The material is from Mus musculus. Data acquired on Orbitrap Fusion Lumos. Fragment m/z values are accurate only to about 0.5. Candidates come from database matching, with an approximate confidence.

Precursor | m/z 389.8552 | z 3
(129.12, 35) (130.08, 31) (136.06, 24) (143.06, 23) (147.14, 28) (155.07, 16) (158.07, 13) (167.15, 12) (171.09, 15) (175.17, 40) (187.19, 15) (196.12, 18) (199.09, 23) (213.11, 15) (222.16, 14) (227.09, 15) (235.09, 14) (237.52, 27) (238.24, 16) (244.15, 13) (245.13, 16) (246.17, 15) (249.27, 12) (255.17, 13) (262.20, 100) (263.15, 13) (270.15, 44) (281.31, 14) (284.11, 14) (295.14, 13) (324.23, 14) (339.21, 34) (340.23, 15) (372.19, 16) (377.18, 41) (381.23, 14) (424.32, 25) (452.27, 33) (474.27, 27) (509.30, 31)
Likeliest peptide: RLS[+79.9663]LGSPDSR
Est. probability: 55%
Lower-ranked matches: RLSLGS[+79.9663]PDSR - 45%
Source protein: Probable G-protein coupled receptor 162 (Gpr162, Q3UN16) | Position in protein: 537-546 | Precursor neutral mass: 1166.544 Da
Marked peaks for the first candidate: 129.12 (a1), 175.17 (y1), 244.15 (y2-H2O), 245.13 (y2-NH3), 255.17 (b5-H3PO4 2+), 262.20 (y2), 270.15 (b2), 281.31 (y5 2+), 339.21 (b3-H3PO4), 377.18 (y3), 452.27 (b4-H3PO4), 474.27 (y4), 509.30 (b5-H3PO4)